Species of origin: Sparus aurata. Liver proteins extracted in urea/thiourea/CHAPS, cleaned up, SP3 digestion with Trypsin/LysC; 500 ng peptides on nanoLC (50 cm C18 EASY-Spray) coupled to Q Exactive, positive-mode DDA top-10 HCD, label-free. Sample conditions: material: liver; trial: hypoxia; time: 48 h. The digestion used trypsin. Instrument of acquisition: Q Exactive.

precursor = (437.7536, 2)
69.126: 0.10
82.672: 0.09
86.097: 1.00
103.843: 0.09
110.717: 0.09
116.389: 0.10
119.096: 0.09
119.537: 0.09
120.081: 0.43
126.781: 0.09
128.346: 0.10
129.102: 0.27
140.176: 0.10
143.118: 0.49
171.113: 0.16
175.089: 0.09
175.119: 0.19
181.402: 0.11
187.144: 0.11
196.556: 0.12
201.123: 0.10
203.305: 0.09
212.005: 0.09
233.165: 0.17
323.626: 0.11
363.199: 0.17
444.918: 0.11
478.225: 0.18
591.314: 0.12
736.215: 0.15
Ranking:
1) GILLDTSR 99%
PTMs: none | Monoisotopic mass: 873.4920 Da | Error: +0.8 ppm | Share of listed intensity explained: 44% | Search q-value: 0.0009 | Measured neutral mass: 873.493 Da | Residues whose order the peaks leave open: G1-I2, T6-S7
Annotation:
* 86.097 = L/I immonium
* 143.118 = a2
* 171.113 = b2
* 175.119 = y1
* 363.199 = y3
* 478.225 = y4
* 591.314 = y5